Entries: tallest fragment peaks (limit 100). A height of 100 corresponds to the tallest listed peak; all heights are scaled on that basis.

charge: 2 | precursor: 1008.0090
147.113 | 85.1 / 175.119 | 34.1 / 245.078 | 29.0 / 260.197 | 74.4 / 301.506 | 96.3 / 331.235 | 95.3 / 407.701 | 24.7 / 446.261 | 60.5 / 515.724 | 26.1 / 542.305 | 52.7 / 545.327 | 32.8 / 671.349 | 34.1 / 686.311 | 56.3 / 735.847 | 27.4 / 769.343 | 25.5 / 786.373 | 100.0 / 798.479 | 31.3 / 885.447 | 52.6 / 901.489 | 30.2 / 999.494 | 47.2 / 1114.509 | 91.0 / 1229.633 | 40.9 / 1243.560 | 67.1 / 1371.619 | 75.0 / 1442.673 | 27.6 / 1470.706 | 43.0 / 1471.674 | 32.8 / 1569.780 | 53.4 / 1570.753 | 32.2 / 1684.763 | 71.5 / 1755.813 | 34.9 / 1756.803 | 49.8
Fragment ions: 786.373 [b8] | 331.235 [y3] | 1114.509 [b11] | 147.113 [y1] | 1371.619 [b13] | 260.197 [y2] | 1684.763 [b16] | 1243.560 [b12] | 446.261 [y4] | 686.311 [b13²⁺] | 1569.780 [b15] | 542.305 [b6] | 885.447 [b9] | 1756.803 [b17 M+1] | 999.494 [b10] | 1470.706 [b14] | 1229.633 [y11] | 1755.813 [b17] | 671.349 [b7] | 545.327 [y5] | 901.489 [y8] | 245.078 [internal-ED] | 735.847 [b14²⁺] | 769.343 [b8-NH3]
Likeliest peptide: RTGGAVEDVNDEQVVDAIK
P(correct): 99%
PTMs: none; Matched intensity: 81%; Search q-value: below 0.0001; Protein match: Threonine synthase (thrC, A0ABY6I7D7); Organism: Streptomyces peucetius; Measured neutral mass: 2014.003 Da

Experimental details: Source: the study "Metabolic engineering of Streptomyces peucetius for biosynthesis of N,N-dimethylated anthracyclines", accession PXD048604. Species sampled: Streptomyces peucetius subsp. caesius. Enzyme: trypsin. Instrument: Q Exactive HF; fragmentation: HCD.